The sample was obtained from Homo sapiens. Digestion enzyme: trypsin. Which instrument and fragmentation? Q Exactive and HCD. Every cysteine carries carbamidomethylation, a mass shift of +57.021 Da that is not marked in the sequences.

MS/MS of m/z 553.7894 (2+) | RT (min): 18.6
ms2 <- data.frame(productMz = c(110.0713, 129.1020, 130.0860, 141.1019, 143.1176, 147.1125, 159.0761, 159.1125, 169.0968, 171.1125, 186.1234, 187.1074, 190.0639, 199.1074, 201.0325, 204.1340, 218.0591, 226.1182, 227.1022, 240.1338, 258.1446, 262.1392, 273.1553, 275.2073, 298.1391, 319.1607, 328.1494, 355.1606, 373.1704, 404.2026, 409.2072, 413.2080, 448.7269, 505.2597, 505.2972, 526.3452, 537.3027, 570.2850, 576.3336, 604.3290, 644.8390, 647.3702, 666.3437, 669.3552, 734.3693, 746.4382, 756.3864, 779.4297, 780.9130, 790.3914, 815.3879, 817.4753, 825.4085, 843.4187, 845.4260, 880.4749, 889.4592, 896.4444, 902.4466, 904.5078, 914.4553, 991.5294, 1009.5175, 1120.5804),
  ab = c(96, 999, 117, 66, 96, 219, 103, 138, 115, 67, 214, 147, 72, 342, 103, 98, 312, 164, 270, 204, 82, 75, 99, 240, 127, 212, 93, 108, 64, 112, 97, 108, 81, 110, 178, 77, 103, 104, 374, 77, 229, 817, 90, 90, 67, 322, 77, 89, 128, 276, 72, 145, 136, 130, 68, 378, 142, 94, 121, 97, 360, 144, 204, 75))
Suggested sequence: PETLEKFDK (prob. 0.99)
PTMs: none
Molecular formula: C50H79N11O17
Precursor neutral mass: 1105.564 Da
Peptide ends: one end was not made by the enzyme
What each peak is: {"y1": 147.1125, "y2": 262.1392, "y3": 409.2072, "y4": 537.3027, "y5": 666.3437, "y6": 779.4297, "y7": 880.4749, "y8": 1009.5175, "y8 2+": 505.2597, "b2": 227.1022, "b3": 328.1494, "y1-H2O": 129.1020, "y1-NH3": 130.0860, "a2": 199.1074}